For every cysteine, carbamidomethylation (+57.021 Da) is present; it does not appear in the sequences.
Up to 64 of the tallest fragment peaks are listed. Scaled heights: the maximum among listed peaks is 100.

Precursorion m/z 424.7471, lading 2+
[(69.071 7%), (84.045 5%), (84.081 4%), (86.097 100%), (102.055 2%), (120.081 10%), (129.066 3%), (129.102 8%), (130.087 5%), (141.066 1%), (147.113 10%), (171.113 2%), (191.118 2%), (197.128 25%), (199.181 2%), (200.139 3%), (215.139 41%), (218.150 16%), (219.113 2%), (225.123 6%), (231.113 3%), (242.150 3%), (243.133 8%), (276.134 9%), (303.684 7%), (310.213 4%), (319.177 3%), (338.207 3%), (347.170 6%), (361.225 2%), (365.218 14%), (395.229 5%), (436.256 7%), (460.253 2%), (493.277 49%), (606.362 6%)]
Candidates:
1. ELIGAFAK (almost certain)
Modified residues: none
Molecular formula: C40H65N9O11
Calculated monoisotopic mass: 847.4804 Da
Precursor error: -0.8 ppm
Matched intensity: 87%
Bond coverage: 6 of 7
From protein: Fumarate hydratase class II (fumC, O25883)
Residues: 42-49
Taxon: Helicobacter pylori
Peaks accounted for: [(84.05, "immonium E-H2O"), (84.08, "immonium K-NH3"), (86.10, "immonium L/I"), (102.06, "a(1)"), (120.08, "immonium F"), (129.07, "GA internal"), (129.10, "y(1)-H2O"), (130.09, "y(1)-NH3"), (147.11, "y(1)"), (171.11, "IG internal"), (191.12, "AF-CO internal"), (200.14, "y(2)-H2O"), (215.14, "a(2)"), (218.15, "y(2)"), (219.11, "AF internal"), (225.12, "b(2)-H2O"), (242.15, "IGA internal"), (243.13, "b(2)"), (276.13, "GAF internal"), (303.68, "y(6) 2+"), (338.21, "b(3)-H2O"), (347.17, "GAFA internal"), (365.22, "y(3)"), (395.23, "b(4)-H2O"), (436.26, "y(4)"), (493.28, "y(5)"), (606.36, "y(6)")]

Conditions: Sample details: organism: Helicobacter pylori. The proteins underwent trypsin digestion.